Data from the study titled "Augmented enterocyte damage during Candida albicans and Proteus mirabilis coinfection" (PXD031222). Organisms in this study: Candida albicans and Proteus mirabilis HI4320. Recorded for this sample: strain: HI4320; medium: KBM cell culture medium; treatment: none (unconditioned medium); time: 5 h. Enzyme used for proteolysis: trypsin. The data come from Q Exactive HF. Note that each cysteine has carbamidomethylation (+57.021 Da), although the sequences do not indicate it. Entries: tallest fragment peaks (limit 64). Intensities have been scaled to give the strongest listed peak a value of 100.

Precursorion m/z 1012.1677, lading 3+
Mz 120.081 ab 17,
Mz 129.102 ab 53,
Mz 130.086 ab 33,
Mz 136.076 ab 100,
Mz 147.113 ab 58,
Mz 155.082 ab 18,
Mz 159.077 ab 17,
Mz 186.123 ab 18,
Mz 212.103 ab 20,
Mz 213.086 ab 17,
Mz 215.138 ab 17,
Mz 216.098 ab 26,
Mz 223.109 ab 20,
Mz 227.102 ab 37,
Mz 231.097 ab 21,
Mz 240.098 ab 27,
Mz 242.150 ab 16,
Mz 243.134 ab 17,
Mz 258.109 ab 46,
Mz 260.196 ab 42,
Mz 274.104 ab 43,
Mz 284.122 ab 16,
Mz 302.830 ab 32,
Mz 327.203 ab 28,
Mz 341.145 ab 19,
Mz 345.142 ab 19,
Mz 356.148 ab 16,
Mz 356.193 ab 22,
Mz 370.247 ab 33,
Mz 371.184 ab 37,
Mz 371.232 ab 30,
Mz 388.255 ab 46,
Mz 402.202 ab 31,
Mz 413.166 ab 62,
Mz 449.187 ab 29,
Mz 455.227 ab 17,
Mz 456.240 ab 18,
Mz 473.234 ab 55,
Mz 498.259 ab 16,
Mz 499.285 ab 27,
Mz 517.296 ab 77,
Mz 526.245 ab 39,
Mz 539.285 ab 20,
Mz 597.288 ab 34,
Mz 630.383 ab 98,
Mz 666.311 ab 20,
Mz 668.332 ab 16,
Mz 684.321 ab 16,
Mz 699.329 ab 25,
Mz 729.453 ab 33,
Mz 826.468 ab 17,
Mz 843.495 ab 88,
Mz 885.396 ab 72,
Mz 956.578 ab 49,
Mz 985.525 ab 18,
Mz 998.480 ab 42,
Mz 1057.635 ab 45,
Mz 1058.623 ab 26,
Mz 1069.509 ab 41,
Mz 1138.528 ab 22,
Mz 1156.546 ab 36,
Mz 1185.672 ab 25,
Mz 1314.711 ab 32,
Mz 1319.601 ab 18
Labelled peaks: 147.113 (y1+), 260.196 (y2+), 388.255 (y3+), 517.296 (y4+), 630.383 (y5+), 729.453 (y6+), 843.495 (y7+), 956.578 (y8+), 1057.635 (y9+), 1185.672 (y10+), 1314.711 (y11+), 402.202 (b4+), 473.234 (b5+), 699.329 (b7+), 885.396 (b9+), 998.480 (b10+), 1069.509 (b11+), 1156.546 (b12+), 1319.601 (b13+), 129.102 (y1-H2O+), 130.086 (y1-NH3+), 370.247 (y3-H2O+), 371.232 (y3-NH3+), 499.285 (y4-H2O+), 826.468 (y7-NH3+), 455.227 (b5-H2O+), 1138.528 (b12-H2O+), 159.077 (internal SA), 213.086 (internal TE-H2O), 215.138 (internal TI), 216.098 (internal NT), 227.102 (internal PE), 231.097 (internal TE), 240.098 (internal EQ-H2O), 242.150 (internal QI), 243.134 (internal EL), 258.109 (internal EQ), 274.104 (internal SAD), 284.122 (internal DAP), 327.203 (internal INV), 345.142 (internal NTE), 413.166 (internal DAPE), 597.288 (internal PEGELA), 136.076 (imm. Y)
Call: KSADAPEGELASYGNTEEQTINVLEQIK, high
Modified residues: none
Elemental formula: C129H208N34O50
Monoisotopic mass: 3033.4779 Da
Precursor mass error: +1.1 ppm
Matched intensity: 79%
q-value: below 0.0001
Residues whose order the peaks leave open: K1-D4, P6-E7, G8-E9, G14-E17